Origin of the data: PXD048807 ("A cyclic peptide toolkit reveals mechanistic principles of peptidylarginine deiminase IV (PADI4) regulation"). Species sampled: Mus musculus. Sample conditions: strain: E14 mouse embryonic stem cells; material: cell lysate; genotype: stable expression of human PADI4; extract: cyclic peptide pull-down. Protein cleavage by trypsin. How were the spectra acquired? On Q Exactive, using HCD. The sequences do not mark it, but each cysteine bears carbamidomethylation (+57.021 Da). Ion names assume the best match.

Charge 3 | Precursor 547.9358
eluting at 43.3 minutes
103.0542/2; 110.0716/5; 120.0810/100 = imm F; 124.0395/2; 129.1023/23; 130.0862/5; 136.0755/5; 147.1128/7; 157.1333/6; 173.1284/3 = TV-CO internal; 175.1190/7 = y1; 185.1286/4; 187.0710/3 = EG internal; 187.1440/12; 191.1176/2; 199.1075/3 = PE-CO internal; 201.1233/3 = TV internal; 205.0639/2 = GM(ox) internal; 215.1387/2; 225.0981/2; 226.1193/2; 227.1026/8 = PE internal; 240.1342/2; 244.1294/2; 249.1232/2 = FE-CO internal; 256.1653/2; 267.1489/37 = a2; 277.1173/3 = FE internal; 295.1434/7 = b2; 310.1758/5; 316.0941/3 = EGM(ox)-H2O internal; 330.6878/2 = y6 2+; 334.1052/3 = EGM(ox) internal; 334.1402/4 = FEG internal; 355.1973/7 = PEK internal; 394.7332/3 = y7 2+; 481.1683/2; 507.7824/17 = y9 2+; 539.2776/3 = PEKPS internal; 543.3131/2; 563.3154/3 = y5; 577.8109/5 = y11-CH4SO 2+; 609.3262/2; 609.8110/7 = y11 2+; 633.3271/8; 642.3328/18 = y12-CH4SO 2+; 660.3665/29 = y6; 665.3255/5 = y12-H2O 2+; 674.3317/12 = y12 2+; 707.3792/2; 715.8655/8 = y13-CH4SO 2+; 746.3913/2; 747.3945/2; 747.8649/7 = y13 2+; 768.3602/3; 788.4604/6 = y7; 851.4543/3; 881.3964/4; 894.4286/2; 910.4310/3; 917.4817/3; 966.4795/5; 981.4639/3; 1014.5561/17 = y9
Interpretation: FFEGM(ox)PEKPSTTVR
Confidence in the match: confident, 99%
Mods: oxidation on M5
Elemental formula: C73H112N18O23S
Precursor error: -0.8 ppm
Matched intensity: 71%
Bond coverage: 8 of 13
From protein: DNA mismatch repair protein Msh2 (Msh2, P43247)
Precursor neutral mass: 1640.786 Da
Order not shown by the fragments: G4-M5, P6-E7, S10-V13